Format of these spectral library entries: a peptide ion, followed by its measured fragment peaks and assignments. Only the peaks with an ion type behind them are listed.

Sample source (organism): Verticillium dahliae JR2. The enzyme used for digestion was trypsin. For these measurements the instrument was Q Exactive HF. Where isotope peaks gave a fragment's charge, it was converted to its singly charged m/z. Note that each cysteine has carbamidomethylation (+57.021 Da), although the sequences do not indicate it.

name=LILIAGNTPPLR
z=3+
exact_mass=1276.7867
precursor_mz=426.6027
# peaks
157.1329;5 [internal-IA-28] | 175.1195;12 [y1] | 183.1487;3 [internal-PL-28] | 185.1278;4 [internal-IA] | 199.1806;100 [a2] | 211.1436;4 [internal-PL] | 227.1755;44 [b2] | 241.6580;15 [y4(2+)] | 243.1077;3 [internal-AGN] | 283.1750;4 [y5-18(2+)] |
288.2021;2 [y2] | 298.2121;5 [internal-LIA] | 340.1963;3 [y6-18(2+)] | 340.2581;11 [b3] | 355.2331;4 [internal-LIAG] | 385.2559;29 [y3] | 465.2817;5 [y4-17] | 482.3089;65 [y4] | 583.3566;5 [y5] | 736.4117;6 [y7-18] |
737.3985;4 [y7-17] | 754.4237;6 [y7] | 807.4499;21 [y8-18] | 825.4571;18 [y8]
Match confidence: very strong, 99%

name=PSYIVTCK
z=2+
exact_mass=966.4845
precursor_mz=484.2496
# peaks
70.0658;100 [Imm-P] | 72.0813;9 [Imm-V] | 84.0814;15 [Imm-K-17] | 86.0971;20 [Imm-L/I] | 129.1023;27 [y1-18] | 130.0861;7 [y1-17] | 133.0430;3 [Imm-C(cam)] | 136.0757;19 [Imm-Y] | 147.1125;13 [y1] | 157.0973;33 [a2] |
167.0814;9 [b2-18] | 185.0922;34 [b2] | 249.1590;6 [internal-YI-28] | 251.1032;3 [internal-SY] | 262.0846;8 [internal-TC] | 277.1536;3 [internal-YI] | 307.1433;23 [y2] | 320.1594;3 [a3] | 330.1440;10 [b3-18] | 348.1550;14 [b3] |
364.1867;9 [internal-SYI] | 408.1904;40 [y3] | 489.2482;2 [y4-18] | 507.2582;23 [y4] | 620.3449;13 [y5] | 783.4036;18 [y6] | 870.4324;31 [y7]
Match confidence: very strong, 99%

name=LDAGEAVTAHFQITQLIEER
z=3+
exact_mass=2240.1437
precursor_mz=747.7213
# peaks
175.1187;17 [y1] | 187.0714;18 [internal-DA] | 201.0873;7 [internal-EA] | 201.1235;51 [a2] | 229.1185;92 [b2] | 244.0925;11 [internal-DAG] | 258.1083;26 [internal-AGE] | 285.1336;13 [internal-HF] | 300.1546;17 [b3] | 304.1612;27 [y2] |
310.1507;10 [internal-TAH] | 329.1448;14 [internal-AGEA] | 357.1765;9 [b4] | 373.1362;12 [internal-DAGE] | 433.2043;21 [y3] | 546.2902;18 [y4] | 659.3740;21 [y5] | 787.4349;21 [y6] | 888.4785;53 [y7] | 1001.5606;33 [y8] |
1129.6215;50 [y9] | 1276.6899;72 [y10] | 1413.7490;100 [y11] | 1484.7773;13 [y12] | 1585.8314;62 [y13] | 1684.9091;36 [y14] | 1755.9357;78 [y15] | 1884.9872;23 [y16] | 1942.0055;72 [y17] | 2013.0389;88 [y18] |
2128.0657;51 [y19]
Match confidence: very strong, 99%